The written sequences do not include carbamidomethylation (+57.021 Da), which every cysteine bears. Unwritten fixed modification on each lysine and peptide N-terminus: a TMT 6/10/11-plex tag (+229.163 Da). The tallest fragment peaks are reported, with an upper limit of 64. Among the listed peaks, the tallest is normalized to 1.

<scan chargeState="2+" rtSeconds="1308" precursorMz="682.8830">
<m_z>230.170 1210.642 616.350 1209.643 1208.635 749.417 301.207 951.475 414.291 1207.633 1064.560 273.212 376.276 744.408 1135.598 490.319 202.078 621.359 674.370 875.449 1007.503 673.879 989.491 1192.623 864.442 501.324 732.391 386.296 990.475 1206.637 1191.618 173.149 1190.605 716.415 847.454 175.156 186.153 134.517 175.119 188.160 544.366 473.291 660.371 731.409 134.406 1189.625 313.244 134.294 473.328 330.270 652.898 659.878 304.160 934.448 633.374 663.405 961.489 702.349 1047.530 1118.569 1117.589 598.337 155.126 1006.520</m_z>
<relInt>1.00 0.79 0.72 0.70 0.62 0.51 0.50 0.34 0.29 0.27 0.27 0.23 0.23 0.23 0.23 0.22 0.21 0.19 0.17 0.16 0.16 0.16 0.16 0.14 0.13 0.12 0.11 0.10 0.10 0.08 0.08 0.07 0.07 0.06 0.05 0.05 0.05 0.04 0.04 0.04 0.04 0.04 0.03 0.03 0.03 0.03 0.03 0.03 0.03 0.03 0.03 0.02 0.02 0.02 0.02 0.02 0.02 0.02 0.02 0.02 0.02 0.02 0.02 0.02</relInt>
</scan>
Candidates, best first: {"ALSDQMNK": "99%"}
PTMs: only the fixed ones; Formula: C52[13C]8H103N13[15N]2O18S; Intensity explained: 59%; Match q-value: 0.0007; Measured neutral mass: 1363.751 Da; Order not fixed by the main ion series: none
Peak identities: whole tag = 230.170, a1 = 273.212, b1 = 301.207, y1 = 376.276, a2 = 386.296, b2 = 414.291, y2-NH3 = 473.291, a3 = 473.328, y2 = 490.319, b3 = 501.324, b4-H2O = 598.337, b4 = 616.350, y3 = 621.359, parent-H2O^2+ = 673.879, parent-NH3^2+ = 674.370, a5 = 716.415, y4-H2O = 731.409, y4-NH3 = 732.391, b5 = 744.408, y4 = 749.417, a6 = 847.454, y5 = 864.442, b6 = 875.449, y6-NH3 = 934.448, y6 = 951.475, b7 = 989.491, y7-NH3 = 1047.530, y7 = 1064.560

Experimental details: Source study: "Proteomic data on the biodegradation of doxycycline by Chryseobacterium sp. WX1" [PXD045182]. The origin of the sample is Chryseobacterium sp. P567. The sample: strain: WX1; material: cells; time: 24 h; medium: doxycycline degradation medium. The sample was digested using trypsin. Run on Orbitrap Exploris 480, fragmented with HCD.